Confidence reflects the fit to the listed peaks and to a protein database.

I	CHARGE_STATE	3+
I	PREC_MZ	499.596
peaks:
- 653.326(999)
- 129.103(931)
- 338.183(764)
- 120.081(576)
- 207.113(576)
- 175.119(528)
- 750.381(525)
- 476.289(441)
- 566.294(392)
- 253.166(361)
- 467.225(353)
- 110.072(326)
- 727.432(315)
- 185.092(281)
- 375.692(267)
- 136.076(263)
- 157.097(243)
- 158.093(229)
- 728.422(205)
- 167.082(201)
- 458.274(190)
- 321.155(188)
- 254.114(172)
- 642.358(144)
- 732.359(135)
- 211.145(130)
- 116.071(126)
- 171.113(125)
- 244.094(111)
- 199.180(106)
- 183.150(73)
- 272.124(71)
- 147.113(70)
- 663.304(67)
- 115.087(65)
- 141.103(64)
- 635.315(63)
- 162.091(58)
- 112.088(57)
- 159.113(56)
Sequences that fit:
1. SFKLPSSPSVEYR	confident
Bonds covered: 7 of 12
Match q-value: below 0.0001
Taxon: Neurospora crassa
Matched peaks: {"112.088": "R-NH3 immonium", "120.081": "F immonium", "136.076": "Y immonium", "157.097": "PS-CO internal", "158.093": "y1-NH3", "167.082": "PS-H2O internal", "175.119": "y1", "183.150": "LP-CO internal", "185.092": "PS internal", "207.113": "a2", "211.145": "LP internal", "254.114": "PSS-H2O internal", "272.124": "PSS internal", "321.155": "y2-NH3", "338.183": "y2", "375.692": "y6^2", "458.274": "b4-H2O", "467.225": "y3", "476.289": "b4", "566.294": "y4", "635.315": "y5-H2O", "642.358": "b6-H2O", "653.326": "y5", "750.381": "y6"}

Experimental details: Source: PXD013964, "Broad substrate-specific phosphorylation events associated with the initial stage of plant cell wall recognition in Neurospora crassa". The biological material was derived from Neurospora crassa. Mycelia lysed, reduced, alkylated, trypsin digested, C18 desalted; 200 µg peptides enriched for phosphopeptides by Fe3+-NTA IMAC; label-free LC-MS/MS on Q Exactive (HF) for global and phospho-proteome. Cleaved with trypsin.